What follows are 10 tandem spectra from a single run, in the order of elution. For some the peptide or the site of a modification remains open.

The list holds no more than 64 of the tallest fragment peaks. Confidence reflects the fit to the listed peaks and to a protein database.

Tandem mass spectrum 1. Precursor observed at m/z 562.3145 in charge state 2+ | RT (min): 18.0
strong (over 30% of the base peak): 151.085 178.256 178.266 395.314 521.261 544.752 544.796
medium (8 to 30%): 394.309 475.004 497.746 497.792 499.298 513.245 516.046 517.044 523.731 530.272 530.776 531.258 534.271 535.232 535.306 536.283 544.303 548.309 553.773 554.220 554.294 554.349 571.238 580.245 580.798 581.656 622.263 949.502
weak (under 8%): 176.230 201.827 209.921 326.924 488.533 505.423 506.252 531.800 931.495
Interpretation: unassigned

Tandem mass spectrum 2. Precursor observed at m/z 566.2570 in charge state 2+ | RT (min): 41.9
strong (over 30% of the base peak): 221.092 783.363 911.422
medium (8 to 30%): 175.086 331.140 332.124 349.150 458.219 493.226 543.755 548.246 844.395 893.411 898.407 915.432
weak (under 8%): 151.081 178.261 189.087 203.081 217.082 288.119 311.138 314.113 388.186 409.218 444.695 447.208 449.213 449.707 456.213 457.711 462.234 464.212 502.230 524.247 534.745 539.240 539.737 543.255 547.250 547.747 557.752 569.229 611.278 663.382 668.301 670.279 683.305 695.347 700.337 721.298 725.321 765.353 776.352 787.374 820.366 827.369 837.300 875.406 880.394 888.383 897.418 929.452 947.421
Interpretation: unknown
A peptide near this m/z would explain some peaks: EIYGGSDSRF (2+, m/z 565.76): y3 409.218, y4 524.247, y5 611.278, y6 668.301, y7 725.321, y8 888.383

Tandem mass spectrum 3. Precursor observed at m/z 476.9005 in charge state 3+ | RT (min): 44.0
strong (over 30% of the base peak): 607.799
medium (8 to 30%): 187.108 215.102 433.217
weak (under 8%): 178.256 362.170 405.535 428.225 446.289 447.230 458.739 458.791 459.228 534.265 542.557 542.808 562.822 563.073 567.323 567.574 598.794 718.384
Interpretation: DVFDPHGTLSGGAR - probable, 90%
Modified residues: none; Backbone bonds with an ion: 5 of 13
Marked peaks:
| m/z | ion |
|---|---|
| 187.108 | a2 |
| 215.102 | b2 |
| 362.170 | b3 |
| 405.535 | y12^3 |
| 428.225 | y9^2 |
| 447.230 | y5 |
| 534.265 | y11^2 |
| 598.794 | y12-H2O^2 |
| 607.799 | y12^2 |
| 718.384 | y8 |

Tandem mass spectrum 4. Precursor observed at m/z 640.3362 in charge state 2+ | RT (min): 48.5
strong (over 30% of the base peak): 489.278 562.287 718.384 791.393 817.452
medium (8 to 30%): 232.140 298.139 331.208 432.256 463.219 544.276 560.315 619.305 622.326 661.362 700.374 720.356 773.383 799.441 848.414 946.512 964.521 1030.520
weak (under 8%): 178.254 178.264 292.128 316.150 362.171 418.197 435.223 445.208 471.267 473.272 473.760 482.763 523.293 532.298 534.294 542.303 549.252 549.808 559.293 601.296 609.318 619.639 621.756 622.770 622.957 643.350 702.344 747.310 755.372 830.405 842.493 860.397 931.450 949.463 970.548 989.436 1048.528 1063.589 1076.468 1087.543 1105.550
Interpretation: DTVFVGTAGTVGR - secure, 99%
Modified residues: none; Backbone bonds with an ion: 11 of 12
Marked peaks:
| m/z | ion |
|---|---|
| 232.140 | y2 |
| 298.139 | b3-H2O |
| 316.150 | b3 |
| 331.208 | y3 |
| 432.256 | y4 |
| 435.223 | a4 |
| 445.208 | b4-H2O |
| 463.219 | b4 |
| 471.267 | y5-H2O |
| 473.760 | y10-H2O^2 |
| 482.763 | y10^2 |
| 489.278 | y5 |
| 523.293 | y11-H2O^2 |
| 532.298 | y11^2 |
| 534.294 | a5 |
| 542.303 | y6-H2O |
| 544.276 | b5-H2O |
| 560.315 | y6 |
| 562.287 | b5 |
| 601.296 | b6-H2O |
| 619.305 | b6 |
| 643.350 | y7-H2O |
| 661.362 | y7 |
| 700.374 | y8-H2O |
| 702.344 | b7-H2O |
| 718.384 | y8 |
| 720.356 | b7 |
| 773.383 | b8-H2O |
| 791.393 | b8 |
| 799.441 | y9-H2O |
| 817.452 | y9 |
| 830.405 | b9-H2O |
| 848.414 | b9 |
| 931.450 | b10-H2O |
| 946.512 | y10-H2O |
| 949.463 | b10 |
| 964.521 | y10 |
| 1030.520 | b11-H2O |
| 1048.528 | b11 |
| 1063.589 | y11 |
| 1087.543 | b12-H2O |
| 1105.550 | b12 |

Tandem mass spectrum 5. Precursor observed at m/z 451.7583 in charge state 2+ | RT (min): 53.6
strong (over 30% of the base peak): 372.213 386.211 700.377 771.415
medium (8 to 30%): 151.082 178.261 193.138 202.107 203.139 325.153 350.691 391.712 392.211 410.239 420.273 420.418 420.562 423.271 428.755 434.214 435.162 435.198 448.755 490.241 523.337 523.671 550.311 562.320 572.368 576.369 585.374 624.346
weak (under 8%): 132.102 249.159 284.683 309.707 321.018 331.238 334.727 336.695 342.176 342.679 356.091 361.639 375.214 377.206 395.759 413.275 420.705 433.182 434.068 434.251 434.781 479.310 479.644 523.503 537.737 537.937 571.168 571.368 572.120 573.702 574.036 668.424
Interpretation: FARDPLAL - uncertain, 60%; else something else - uncertain, 40%
Marked peaks:
| m/z | ion |
|---|---|
| 132.102 | y1 |
| 203.139 | y2 |
| 342.176 | b6-NH3^2 |
| 350.691 | b6^2 |
| 375.214 | b3 |
| 377.206 | b7-H2O^2 |
| 386.211 | b7^2 |
| 413.275 | y4 |
| 490.241 | b4 |
| 700.377 | b6 |
| 771.415 | b7 |

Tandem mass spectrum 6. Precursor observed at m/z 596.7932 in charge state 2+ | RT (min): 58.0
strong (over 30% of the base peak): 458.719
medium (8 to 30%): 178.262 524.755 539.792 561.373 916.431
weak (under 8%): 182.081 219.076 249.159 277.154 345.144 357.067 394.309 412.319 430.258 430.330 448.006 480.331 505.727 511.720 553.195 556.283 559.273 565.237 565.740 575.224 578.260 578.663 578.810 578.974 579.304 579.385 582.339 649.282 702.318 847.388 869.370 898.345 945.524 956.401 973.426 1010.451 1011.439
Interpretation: unknown

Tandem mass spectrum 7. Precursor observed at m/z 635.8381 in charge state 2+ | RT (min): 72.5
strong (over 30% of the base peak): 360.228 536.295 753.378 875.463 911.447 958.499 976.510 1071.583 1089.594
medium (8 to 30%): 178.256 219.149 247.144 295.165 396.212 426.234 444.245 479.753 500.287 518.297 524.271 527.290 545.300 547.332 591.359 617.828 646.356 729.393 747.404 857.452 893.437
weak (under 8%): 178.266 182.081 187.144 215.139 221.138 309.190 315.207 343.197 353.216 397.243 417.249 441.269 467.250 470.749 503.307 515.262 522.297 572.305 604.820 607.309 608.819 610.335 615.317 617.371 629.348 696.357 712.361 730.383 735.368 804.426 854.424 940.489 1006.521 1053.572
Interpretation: VFIGTGATGATLY - secure, 99%
Modified residues: none; Backbone bonds with an ion: 11 of 12
Marked peaks:
| m/z | ion |
|---|---|
| 182.081 | y1 |
| 187.144 | TL-CO internal |
| 215.139 | TL internal |
| 219.149 | a2 |
| 247.144 | b2 |
| 295.165 | y2 |
| 343.197 | GATL internal |
| 360.228 | b3 |
| 396.212 | y3 |
| 417.249 | b4 |
| 467.250 | y4 |
| 500.287 | b5-H2O |
| 518.297 | b5 |
| 524.271 | y5 |
| 607.309 | y6-H2O |
| 646.356 | b7 |
| 696.357 | y7 |
| 729.393 | b8-H2O |
| 735.368 | y8-H2O |
| 747.404 | b8 |
| 753.378 | y8 |
| 804.426 | b9 |
| 854.424 | y9 |
| 857.452 | b10-H2O |
| 875.463 | b10 |
| 893.437 | y10-H2O |
| 911.447 | y10 |
| 958.499 | b11-H2O |
| 976.510 | b11 |
| 1006.521 | y11-H2O |
| 1071.583 | b12-H2O |
| 1089.594 | b12 |

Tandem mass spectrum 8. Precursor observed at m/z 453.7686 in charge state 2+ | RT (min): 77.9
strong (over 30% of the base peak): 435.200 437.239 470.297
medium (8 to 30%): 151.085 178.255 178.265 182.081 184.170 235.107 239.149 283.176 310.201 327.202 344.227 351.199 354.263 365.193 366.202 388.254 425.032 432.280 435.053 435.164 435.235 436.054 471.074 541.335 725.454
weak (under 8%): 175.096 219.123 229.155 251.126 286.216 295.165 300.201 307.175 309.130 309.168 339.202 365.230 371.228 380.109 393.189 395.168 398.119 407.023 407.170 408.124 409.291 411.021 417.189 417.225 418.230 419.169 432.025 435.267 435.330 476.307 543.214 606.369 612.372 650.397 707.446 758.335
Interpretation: LSLGVAALY - favoured, 80%; else something else - outside chance, 20%
Marked peaks:
| m/z | ion |
|---|---|
| 182.081 | y1 |
| 295.165 | y2 |
| 366.202 | y3 |
| 371.228 | b4 |
| 437.239 | y4 |
| 470.297 | b5 |
| 541.335 | b6 |
| 612.372 | b7 |
| 707.446 | b8-H2O |
| 725.454 | b8 |

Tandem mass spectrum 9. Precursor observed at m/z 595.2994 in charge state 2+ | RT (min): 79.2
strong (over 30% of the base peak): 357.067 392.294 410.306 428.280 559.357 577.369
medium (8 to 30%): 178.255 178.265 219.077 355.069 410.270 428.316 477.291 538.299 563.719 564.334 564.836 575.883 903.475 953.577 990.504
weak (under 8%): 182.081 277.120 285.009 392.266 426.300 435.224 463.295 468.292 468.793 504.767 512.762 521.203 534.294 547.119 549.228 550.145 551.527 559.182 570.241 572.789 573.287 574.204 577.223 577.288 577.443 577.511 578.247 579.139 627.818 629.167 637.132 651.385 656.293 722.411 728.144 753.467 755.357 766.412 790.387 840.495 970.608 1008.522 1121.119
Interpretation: EFFDLRLSY - probable, 85%; else something else - outside chance, 15%
Modified residues: none; Backbone bonds with an ion: 5 of 8
Marked peaks:
| m/z | ion |
|---|---|
| 182.081 | y1 |
| 277.120 | b2 |
| 504.767 | b8^2 |
| 521.203 | b4-H2O |
| 538.299 | y4 |
| 651.385 | y5 |
| 766.412 | y6 |
| 790.387 | b6-H2O |
| 903.475 | b7-H2O |
| 990.504 | b8-H2O |
| 1008.522 | b8 |

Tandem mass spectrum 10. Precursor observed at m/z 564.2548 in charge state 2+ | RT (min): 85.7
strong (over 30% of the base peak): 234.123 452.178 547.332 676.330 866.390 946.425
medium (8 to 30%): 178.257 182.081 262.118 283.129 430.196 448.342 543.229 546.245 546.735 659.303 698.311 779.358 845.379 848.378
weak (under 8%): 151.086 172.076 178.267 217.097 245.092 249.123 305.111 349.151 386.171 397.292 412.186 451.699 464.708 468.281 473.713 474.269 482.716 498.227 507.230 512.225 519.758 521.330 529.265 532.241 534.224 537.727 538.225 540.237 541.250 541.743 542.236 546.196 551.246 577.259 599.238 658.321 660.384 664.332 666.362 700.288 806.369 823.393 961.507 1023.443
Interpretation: NFSGNSLPEY - outside chance, 15%; else TSHSTPSFTY - outside chance, 15%; else something else - favoured, 70%
The fragments do not clearly separate these candidates.
Marked peaks for the leading candidate:
| m/z | ion |
|---|---|
| 182.081 | y1 |
| 234.123 | a2 |
| 245.092 | b2-NH3 |
| 262.118 | b2 |
| 349.151 | b3 |
| 779.358 | y7 |
| 848.378 | y8-H2O |
| 866.390 | y8 |
| 946.425 | b9 |

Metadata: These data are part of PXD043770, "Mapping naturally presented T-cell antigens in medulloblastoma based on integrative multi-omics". The biological source of the sample is Homo sapiens. The workflow contained no protease digestion step. The fragmentation method was CID, and the measurements were made on Orbitrap Fusion Lumos.